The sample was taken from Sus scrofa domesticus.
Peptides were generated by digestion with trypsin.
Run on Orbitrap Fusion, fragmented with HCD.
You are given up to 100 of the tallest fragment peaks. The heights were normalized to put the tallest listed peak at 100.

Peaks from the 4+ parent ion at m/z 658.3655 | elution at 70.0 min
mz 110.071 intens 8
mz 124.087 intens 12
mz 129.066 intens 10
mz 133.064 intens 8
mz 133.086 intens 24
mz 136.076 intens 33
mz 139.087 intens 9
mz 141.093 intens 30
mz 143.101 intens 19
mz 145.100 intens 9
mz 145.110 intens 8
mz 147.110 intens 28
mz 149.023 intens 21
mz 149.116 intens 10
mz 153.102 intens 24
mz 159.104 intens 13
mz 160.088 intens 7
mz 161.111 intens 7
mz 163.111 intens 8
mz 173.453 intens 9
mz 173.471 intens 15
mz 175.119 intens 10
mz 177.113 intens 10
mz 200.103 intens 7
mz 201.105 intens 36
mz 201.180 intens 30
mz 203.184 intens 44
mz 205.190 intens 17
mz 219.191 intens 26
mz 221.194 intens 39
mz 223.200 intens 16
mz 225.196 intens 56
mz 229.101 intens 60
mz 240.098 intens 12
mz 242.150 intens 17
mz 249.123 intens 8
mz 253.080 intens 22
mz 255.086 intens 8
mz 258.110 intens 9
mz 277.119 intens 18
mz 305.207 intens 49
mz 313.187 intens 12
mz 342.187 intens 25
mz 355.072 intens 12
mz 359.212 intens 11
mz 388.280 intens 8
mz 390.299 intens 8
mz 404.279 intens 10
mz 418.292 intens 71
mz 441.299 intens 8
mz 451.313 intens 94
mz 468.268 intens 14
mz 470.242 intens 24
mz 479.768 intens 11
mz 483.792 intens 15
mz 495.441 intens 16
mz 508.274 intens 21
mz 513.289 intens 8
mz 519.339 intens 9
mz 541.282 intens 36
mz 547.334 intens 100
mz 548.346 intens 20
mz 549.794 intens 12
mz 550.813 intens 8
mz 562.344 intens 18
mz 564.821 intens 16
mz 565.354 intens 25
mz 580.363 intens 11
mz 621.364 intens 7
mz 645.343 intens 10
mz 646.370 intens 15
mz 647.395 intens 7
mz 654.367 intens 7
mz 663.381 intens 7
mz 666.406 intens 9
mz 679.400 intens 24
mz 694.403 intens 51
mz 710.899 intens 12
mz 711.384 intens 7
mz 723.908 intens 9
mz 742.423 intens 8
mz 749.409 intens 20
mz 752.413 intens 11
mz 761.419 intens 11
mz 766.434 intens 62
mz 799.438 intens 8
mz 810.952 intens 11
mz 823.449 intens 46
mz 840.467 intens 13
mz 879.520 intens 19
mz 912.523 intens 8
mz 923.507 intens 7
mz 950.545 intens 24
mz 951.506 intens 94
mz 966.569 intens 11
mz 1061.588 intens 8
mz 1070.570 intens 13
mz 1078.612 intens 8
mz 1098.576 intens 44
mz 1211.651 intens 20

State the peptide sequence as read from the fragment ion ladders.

The neutral mass of the precursor (m/z 658.3655, 4+) is 2629.433 Da.

y series (read from the C-terminus; start 19.018, water plus a proton):
y1 451.313: +432.295 = K(+304.21)
y2 565.354: +114.041 = N
y3 679.400: +114.046 = N
y4 766.434: +87.034 = S
y5 879.520: +113.086 = L/I
y6 950.545: +71.025 = A
y7 1078.612: +128.067 = Q
Interval from the last y ion to the full peptide (MH+): 1551.83 = an open gap

b series, read from the N-terminus, beginning at a proton (1.007):
b1 418.292: +417.285 = L/I with the terminal +304.21
b2 547.334: +129.042 = E
b3 694.403: +147.069 = F
b4 823.449: +129.046 = E
b5 951.506: +128.057 = Q
b6 1098.576: +147.070 = F
b7 1211.651: +113.075 = L/I

Given the precursor mass, the b ion at 1211.651 and the y ion at 1078.612 break bonds that are 341.18 apart: an open gap

So far the sequence reads [+304.2054]-LEFEQFL[341.18 Da]QALSNNK[+304.2054], with masses in place of the unread parts. Mass does not tell L from I, so L stands for either.

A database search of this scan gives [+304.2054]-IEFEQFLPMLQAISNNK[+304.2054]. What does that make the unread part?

341.18: PML, 341.177 by calculation
Whole peptide: calculated 2629.440 Da, measured 2629.433.

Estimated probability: 99%
Fragment matches:
int. LQA 313.187
a1 390.299
b1 418.292
y1 451.313
int. PMLQ 470.242
a2 519.339
b2 547.334
y2 565.354
a3 666.406
y3 679.400
b3 694.403
y4-NH3 749.409
y4 766.434
b4 823.449
y12++ 840.467
y5 879.520
a5 923.507
y6 950.545
b5 951.506
y7-NH3 1061.588
a6 1070.570
y7 1078.612
b6 1098.576
b7 1211.651